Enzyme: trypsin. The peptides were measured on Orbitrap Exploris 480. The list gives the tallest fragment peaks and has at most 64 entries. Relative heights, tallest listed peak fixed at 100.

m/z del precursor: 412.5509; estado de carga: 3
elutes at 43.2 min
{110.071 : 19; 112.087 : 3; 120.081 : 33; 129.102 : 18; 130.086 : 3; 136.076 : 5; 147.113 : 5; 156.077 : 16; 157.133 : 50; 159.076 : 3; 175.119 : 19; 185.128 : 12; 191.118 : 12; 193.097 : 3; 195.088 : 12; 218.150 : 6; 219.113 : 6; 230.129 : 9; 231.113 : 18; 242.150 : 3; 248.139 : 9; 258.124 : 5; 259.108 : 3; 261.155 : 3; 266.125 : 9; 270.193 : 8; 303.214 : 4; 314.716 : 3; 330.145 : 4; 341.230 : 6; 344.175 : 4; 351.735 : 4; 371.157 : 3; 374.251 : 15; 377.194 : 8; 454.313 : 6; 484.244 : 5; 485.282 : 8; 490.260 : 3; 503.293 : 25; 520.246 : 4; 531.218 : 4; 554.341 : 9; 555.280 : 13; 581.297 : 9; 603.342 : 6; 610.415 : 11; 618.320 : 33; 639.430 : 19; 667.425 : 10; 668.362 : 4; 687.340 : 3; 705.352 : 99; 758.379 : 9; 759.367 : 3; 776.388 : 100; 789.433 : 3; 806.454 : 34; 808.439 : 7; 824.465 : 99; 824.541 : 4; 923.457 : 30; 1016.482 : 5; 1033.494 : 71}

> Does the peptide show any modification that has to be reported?
No, nothing to report.

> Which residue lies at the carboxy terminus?
Arginine, R.

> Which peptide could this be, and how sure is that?
ALQFASDEAKR [99%]

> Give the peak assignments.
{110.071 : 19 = n/a; 112.087 : 3 = immonium R-NH3; 120.081 : 33 = immonium F; 129.102 : 18 = n/a; 130.086 : 3 = n/a; 136.076 : 5 = n/a; 147.113 : 5 = n/a; 156.077 : 16 = n/a; 157.133 : 50 = a2; 159.076 : 3 = internal AS; 175.119 : 19 = y1; 185.128 : 12 = b2; 191.118 : 12 = internal FA-CO; 193.097 : 3 = n/a; 195.088 : 12 = n/a; 218.150 : 6 = n/a; 219.113 : 6 = internal FA; 230.129 : 9 = n/a; 231.113 : 18 = n/a; 242.150 : 3 = internal LQ; 248.139 : 9 = n/a; 258.124 : 5 = n/a; 259.108 : 3 = n/a; 261.155 : 3 = n/a; 266.125 : 9 = n/a; 270.193 : 8 = n/a; 303.214 : 4 = y2; 314.716 : 3 = n/a; 330.145 : 4 = n/a; 341.230 : 6 = n/a; 344.175 : 4 = y6-H2O(2+); 351.735 : 4 = n/a; 371.157 : 3 = n/a; 374.251 : 15 = y3; 377.194 : 8 = n/a; 454.313 : 6 = n/a; 484.244 : 5 = n/a; 485.282 : 8 = y4-H2O; 490.260 : 3 = n/a; 503.293 : 25 = y4; 520.246 : 4 = n/a; 531.218 : 4 = n/a; 554.341 : 9 = n/a; 555.280 : 13 = n/a; 581.297 : 9 = n/a; 603.342 : 6 = n/a; 610.415 : 11 = n/a; 618.320 : 33 = b6; 639.430 : 19 = n/a; 667.425 : 10 = n/a; 668.362 : 4 = n/a; 687.340 : 3 = y6-H2O; 705.352 : 99 = y6; 758.379 : 9 = y7-H2O; 759.367 : 3 = y7-NH3; 776.388 : 100 = y7; 789.433 : 3 = n/a; 806.454 : 34 = n/a; 808.439 : 7 = n/a; 824.465 : 99 = n/a; 824.541 : 4 = n/a; 923.457 : 30 = y8; 1016.482 : 5 = n/a; 1033.494 : 71 = n/a}

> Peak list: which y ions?
y1, y2, y3, y4, y6, y7 and y8.

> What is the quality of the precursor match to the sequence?
With a calculated m/z of 412.5508, the error comes to +0.2 ppm.